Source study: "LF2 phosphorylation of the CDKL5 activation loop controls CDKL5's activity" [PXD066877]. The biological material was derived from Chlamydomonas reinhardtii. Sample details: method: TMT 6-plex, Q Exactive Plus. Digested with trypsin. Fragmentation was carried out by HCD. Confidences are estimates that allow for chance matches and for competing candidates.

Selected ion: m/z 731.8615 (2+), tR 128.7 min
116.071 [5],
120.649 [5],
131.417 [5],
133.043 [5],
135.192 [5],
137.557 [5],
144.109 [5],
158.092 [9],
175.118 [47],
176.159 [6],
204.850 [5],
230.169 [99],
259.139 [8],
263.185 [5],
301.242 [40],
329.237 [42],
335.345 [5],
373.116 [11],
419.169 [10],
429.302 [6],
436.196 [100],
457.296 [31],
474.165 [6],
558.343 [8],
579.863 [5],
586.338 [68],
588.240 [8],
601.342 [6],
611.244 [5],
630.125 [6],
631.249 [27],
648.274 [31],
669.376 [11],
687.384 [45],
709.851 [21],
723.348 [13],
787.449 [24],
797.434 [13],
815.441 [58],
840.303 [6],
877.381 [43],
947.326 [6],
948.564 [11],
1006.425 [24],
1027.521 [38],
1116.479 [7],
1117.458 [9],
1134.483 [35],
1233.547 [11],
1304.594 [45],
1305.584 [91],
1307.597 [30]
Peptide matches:
1. (tmt)-VQETQPDC(cam)TR (almost certain)
Modified residues: a TMT 6/10/11-plex tag on the N-terminus and carbamidomethylation on C8; Chemical formula: C56[13C]4H100N17[15N]O22S; Calculated mass: 1461.7085 Da; Precursor mass error: -0.0 ppm; Protein match: Ubiquitin receptor RAD23 (CHLRE_08g366400v5, A0A2K3DGX6); Residues whose order the peaks leave open: P6-D7, C8-T9
Identified fragments: 133.043 -> immonium C(cam), 158.092 -> y1-NH3, 175.118 -> y1, 230.169 -> tag ion, 259.139 -> y2-NH3, 301.242 -> a1, 329.237 -> b1, 373.116 -> internal-PDC(cam), 419.169 -> y3-NH3, 429.302 -> a2, 436.196 -> y3, 457.296 -> b2, 474.165 -> internal-PDC(cam)T, 558.343 -> a3, 586.338 -> b3, 631.249 -> y5-NH3, 648.274 -> y5, 669.376 -> b4-H2O, 687.384 -> b4, 723.348 -> parent-NH3++, 787.449 -> a5, 797.434 -> b5-H2O, 815.441 -> b5, 877.381 -> y7, 1006.425 -> y8, 1027.521 -> b7, 1116.479 -> y9-H2O, 1117.458 -> y9-NH3, 1134.483 -> y9